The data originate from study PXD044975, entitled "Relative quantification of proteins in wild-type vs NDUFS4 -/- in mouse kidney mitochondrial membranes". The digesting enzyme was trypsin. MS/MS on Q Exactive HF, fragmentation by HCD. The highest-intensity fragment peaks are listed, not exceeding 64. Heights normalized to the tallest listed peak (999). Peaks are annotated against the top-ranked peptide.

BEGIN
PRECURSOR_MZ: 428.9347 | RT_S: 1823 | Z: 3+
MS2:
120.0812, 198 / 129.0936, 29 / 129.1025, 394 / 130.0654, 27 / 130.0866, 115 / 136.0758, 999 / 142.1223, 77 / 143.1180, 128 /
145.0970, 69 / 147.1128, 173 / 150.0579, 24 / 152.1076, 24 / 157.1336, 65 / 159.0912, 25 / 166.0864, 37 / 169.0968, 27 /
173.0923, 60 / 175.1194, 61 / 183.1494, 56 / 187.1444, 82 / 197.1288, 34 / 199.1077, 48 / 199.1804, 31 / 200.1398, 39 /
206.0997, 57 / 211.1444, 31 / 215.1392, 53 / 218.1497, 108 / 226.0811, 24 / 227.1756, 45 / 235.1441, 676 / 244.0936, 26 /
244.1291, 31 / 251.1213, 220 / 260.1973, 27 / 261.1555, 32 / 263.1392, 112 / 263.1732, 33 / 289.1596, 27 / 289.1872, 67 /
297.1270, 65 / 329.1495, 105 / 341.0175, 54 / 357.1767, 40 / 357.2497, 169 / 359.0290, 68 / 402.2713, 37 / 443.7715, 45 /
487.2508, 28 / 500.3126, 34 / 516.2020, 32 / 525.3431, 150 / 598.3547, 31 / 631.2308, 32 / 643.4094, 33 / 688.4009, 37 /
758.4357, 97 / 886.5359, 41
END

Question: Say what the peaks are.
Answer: 147.1128 y1, 218.1497 y2, 289.1872 y3, 145.0970 y3(2+), 402.2713 y4, 643.4094 y6, 758.4357 y7, 886.5359 y8, 443.7715 y8(2+), 500.3126 y9(2+), 215.1392 b2, 129.1025 y1-H2O, 130.0866 y1-NH3, 200.1398 y2-H2O, 197.1288 b2-H2O, 187.1444 a2

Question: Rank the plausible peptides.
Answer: ITALKDQLLAAK (99%)

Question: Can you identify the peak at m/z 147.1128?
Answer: m/z 147.1128 is due to y1, that is, the last residue (K), charge 1+.

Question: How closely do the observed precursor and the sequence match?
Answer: The error is +0.8 ppm relative to the theoretical m/z of 428.9344.

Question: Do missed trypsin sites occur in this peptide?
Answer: 1, C-terminal to K5.